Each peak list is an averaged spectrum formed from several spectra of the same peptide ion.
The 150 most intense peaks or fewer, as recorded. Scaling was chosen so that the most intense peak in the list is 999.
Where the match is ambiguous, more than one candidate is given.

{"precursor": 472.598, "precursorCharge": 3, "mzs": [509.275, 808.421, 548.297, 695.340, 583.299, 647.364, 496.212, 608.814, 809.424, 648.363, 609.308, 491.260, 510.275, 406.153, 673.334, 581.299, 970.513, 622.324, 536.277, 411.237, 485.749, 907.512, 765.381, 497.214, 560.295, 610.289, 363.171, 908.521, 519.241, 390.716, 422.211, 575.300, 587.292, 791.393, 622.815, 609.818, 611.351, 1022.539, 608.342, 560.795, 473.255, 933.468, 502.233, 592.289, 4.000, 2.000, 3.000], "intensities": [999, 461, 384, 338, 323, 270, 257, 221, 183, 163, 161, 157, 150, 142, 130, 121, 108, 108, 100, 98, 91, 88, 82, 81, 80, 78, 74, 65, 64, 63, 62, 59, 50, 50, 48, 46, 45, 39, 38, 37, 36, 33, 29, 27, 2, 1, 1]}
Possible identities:
1. AKPPWDLVPAGHK, probability 0.99
Modified residues: none
Calculated mass: 1414.7721 Da
Order not fixed by the main ion series: A1-K2, W5-D6, P9-K13
Fragment ions: 363.17 [int(PAGH)], 496.21 [int(PPWD)], 497.21 [int(PPWD) iso1], 509.28 [y(5)], 510.28 [y(5) iso1], 560.30 [y(10)++], 560.80 [y(10)++ iso1], 608.34 [y(6)], 608.81 [y(11)++], 609.31 [y(11)++ iso1], 609.82 [y(11)++ iso2], 695.34 [b(6)], 791.39 [b(7)-NH3], 808.42 [b(7)], 809.42 [b(7) iso1], 1022.54 [y(9)]

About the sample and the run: The sample was taken from Zea mays. The fragments were produced by CID.